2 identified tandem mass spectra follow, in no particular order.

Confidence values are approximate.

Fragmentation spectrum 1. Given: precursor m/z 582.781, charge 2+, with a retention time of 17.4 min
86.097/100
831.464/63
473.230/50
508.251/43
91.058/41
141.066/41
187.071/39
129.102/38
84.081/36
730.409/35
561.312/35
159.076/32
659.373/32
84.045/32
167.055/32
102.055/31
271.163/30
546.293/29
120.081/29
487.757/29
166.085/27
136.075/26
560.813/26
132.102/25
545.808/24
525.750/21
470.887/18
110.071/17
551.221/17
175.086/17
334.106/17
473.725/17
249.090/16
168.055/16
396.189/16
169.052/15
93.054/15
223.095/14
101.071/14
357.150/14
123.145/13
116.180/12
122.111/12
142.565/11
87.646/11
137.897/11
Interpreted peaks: 132.102 [y1] | 546.293 [y4] | 659.373 [y5] | 730.409 [y6] | 831.464 [y7] | 187.071 [b2] | 334.106 [b3] | 159.076 [a2] | 84.045 [Imm-E-H2O] | 86.097 [Imm-L/I] | 102.055 [Imm-E]
Possible identities:
  GEM[+15.9949]TALREEL: almost certain, 99%
Bonds covered: 6 of 9

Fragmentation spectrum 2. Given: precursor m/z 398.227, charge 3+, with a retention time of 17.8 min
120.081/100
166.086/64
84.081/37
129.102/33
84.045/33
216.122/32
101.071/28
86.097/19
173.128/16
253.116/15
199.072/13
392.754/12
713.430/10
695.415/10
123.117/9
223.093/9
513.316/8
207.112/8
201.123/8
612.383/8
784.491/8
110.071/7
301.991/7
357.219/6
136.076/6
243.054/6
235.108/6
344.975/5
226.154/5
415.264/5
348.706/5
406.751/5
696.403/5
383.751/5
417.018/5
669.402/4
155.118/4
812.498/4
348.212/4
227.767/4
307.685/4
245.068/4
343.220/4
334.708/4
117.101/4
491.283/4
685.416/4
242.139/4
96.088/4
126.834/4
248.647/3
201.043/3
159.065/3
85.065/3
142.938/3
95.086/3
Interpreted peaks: 166.086 [y1] | 253.116 [y2] | 513.316 [b4] | 612.383 [b5] | 713.430 [b6] | 357.219 [b6 2+] | 812.498 [b7] | 406.751 [b7 2+] | 235.108 [y2-H2O] | 248.647 [b4-NH3 2+] | 695.415 [b6-H2O] | 696.403 [b6-NH3] | 348.212 [b6-H2O 2+] | 348.706 [b6-NH3 2+] | 173.128 [internal VT-CO] | 201.123 [internal VT] | 84.045 [Imm-Q-NH3] | 84.081 [Imm-K-NH3] | 86.097 [Imm-L/I] | 101.071 [Imm-Q] | 120.081 [Imm-F]
Possible identities:
  KRLDVTVQSF: almost certain, 99%
Bonds covered: 6 of 9

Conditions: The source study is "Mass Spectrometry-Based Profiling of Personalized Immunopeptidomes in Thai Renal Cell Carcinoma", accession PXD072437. Species sampled: Homo sapiens. Was there a digestion step? No, the peptides were measured without protease treatment. Instrument used: Q Exactive HF.